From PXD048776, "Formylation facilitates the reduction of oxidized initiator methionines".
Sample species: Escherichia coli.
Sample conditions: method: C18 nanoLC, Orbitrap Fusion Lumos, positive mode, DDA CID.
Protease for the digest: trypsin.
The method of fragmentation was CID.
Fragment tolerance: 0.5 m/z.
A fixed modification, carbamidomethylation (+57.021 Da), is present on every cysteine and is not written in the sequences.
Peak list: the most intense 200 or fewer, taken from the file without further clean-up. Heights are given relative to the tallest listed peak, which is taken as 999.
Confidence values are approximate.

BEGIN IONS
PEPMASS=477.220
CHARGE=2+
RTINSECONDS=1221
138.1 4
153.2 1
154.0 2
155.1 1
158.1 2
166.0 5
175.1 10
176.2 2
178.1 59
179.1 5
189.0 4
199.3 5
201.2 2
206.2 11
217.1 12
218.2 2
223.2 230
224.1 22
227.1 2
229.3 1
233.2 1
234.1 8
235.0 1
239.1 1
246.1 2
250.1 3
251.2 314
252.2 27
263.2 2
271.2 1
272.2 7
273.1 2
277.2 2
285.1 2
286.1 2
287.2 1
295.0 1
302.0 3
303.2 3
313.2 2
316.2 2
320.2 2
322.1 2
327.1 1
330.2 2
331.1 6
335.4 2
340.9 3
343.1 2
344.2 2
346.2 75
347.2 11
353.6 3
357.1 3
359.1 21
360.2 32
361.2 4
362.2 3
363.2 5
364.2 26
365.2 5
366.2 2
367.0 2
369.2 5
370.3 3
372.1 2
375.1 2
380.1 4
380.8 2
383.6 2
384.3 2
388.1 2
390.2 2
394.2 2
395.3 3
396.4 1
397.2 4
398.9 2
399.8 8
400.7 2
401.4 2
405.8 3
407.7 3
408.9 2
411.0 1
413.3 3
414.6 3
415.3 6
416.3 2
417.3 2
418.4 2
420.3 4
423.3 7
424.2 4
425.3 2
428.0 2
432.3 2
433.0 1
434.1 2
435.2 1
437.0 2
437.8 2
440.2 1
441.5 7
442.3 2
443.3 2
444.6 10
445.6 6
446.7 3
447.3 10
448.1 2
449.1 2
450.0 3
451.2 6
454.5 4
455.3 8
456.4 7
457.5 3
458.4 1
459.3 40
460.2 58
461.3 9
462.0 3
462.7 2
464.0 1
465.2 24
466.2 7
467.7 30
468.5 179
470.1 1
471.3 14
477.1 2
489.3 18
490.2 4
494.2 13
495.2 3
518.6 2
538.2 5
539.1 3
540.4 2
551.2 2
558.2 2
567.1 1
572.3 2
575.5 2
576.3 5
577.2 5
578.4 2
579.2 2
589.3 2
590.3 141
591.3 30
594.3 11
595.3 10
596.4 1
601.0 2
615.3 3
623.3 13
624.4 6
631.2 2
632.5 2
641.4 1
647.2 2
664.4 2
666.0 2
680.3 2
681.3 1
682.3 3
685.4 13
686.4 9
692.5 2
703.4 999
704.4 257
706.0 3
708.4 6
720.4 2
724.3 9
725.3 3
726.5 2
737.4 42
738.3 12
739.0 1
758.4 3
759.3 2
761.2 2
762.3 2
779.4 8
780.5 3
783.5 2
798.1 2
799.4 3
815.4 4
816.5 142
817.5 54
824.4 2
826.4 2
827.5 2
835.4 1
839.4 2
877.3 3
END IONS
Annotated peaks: y3+ 359.1, y6-H2O++ 360.2, y4+ 460.2, y4+ isotope 461.3, precursor-H2O++ 468.5, y6+ 737.4, y6+ isotope 738.3
Proposed peptides: {"SENYTSPR": "good"}
Formula: C39H60N12O16 | Calculated monoisotopic mass: 952.4250 Da | Protein: Serine hydroxymethyltransferase (glyA, Q8XA55) | Measured neutral mass: 952.425 Da | Residues the ladder does not order: S1-E2, N3-Y4, S6-R8